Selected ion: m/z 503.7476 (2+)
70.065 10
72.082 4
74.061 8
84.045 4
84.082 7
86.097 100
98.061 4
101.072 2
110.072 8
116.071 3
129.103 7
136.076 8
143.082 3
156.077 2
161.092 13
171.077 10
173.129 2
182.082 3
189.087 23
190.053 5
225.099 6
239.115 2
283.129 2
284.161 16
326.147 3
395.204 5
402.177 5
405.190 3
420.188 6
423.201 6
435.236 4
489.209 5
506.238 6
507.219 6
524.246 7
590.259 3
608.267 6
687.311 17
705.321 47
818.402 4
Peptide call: TSLPTSHTY
Confidence: 0.99
Also possible: nothing close
Elemental formula: C44H67N11O16
Calculated mass: 1005.4767 Da
Error: +3.9 ppm
Backbone bonds with an ion: 7 of 8
Protein match: Protein cereblon (CRBN, Q96SW2)
Residues: 51-59
Taxon: Homo sapiens
Observed mass: 1005.481 Da
Marked peaks:
* 70.065 = Imm-P
* 74.061 = a1
* 86.097 = Imm-L/I
* 110.072 = Imm-H
* 136.076 = Imm-Y
* 161.092 = a2
* 171.077 = b2-18
* 182.082 = y1
* 189.087 = b2
* 225.099 = int(SH)
* 239.115 = int(HT)
* 283.129 = y2
* 284.161 = b3-18
* 326.147 = int(TSH)
* 402.177 = y3-18
* 420.188 = y3
* 423.201 = int(PTSH)
* 489.209 = y4-18
* 507.219 = y4
* 524.246 = int(PTSHT)
* 590.259 = y5-18
* 608.267 = y5
* 687.311 = y6-18
* 705.321 = y6
* 818.402 = y7

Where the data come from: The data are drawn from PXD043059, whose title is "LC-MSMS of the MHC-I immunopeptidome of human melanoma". Species of origin: Homo sapiens. Tissue or cell lysis in CHAPS buffer, MHC I immunoprecipitation with W6/32 antibody beads, acid elution, C18 stage-tip peptide isolation; nanoLC-MS/MS on Orbitrap (Q Exactive HF / HF-X), positive mode, data-dependent acquisition. Sample conditions: extract: MHC class I immunoprecipitated peptides. No protease digestion was performed before the peptides were measured.